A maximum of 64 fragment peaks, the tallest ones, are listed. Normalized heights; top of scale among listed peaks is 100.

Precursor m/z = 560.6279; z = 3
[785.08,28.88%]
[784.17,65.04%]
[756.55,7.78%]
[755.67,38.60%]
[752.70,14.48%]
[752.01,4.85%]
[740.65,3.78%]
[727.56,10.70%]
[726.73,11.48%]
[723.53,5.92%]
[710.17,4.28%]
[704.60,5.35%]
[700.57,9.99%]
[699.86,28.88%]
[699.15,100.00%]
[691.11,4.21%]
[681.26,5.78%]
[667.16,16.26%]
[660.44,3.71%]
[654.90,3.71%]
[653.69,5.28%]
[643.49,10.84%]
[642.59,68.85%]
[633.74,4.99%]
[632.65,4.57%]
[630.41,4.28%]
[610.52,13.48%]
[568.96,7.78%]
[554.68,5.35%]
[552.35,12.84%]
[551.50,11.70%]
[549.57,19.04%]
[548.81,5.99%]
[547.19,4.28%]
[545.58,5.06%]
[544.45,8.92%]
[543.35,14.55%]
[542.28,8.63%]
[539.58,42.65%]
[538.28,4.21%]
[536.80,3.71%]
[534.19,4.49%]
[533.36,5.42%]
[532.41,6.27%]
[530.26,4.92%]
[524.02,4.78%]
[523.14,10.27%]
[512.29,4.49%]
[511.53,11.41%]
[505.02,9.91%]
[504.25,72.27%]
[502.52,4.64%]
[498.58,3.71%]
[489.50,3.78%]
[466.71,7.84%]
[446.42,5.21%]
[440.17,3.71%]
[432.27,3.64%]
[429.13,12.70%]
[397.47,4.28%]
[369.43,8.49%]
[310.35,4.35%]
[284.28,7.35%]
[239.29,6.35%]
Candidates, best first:
- LGLLM(+15.99)DM(+15.99)TLKDIER	0.99
Modified residues: oxidation on M5 and oxidation on M7 | Elemental formula: C71H126N18O24S2 | Mass error: -0.9 ppm | Bonds covered: 8 of 13 | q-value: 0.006 | Order not shown by the fragments: M7-L9, D11-R14
Labelled peaks: {"y11++": 699.15, "y12+++": 504.25, "y10++": 642.59, "y13++": 784.17, "y12++": 755.67, "y8++": 511.53, "y13+++": 523.14, "y9++": 568.96, "b3": 284.28, "y4": 532.41, "y5": 660.44}

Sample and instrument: Proteolytic enzyme: trypsin. Fragment tolerance: 0.5 m/z.